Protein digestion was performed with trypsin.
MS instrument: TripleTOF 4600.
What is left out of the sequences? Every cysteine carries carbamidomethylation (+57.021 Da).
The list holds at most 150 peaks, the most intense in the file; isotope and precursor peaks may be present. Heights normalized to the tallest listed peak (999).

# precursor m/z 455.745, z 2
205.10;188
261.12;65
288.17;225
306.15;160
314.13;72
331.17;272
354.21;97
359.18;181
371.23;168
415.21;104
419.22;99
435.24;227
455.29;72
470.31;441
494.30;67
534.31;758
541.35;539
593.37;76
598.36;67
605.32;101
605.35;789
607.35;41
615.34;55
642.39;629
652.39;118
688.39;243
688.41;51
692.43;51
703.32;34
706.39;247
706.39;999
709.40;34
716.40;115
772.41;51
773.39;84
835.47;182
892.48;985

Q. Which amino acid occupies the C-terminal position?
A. Arginine (R)

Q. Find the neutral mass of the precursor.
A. (m/z − 1.00728) × 2 = 909.475 Da.

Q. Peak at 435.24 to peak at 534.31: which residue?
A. They sit 99.07 apart, and that matches valine (V) (residue mass 99.07).

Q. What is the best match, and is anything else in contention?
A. GFTAVM[Oxidation]LR
How sure: confident

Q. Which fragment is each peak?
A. 205.10 = b2, 306.15 = b3, 359.18 = b4-H2O, 435.24 = y3, 470.31 = y4-CH4SO, 534.31 = y4, 541.35 = y5-CH4SO, 605.35 = y5, 688.39 = y6-H2O, 706.39 = y6

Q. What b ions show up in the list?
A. b2 and b3.

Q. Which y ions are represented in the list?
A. y3, y4, y5 and y6.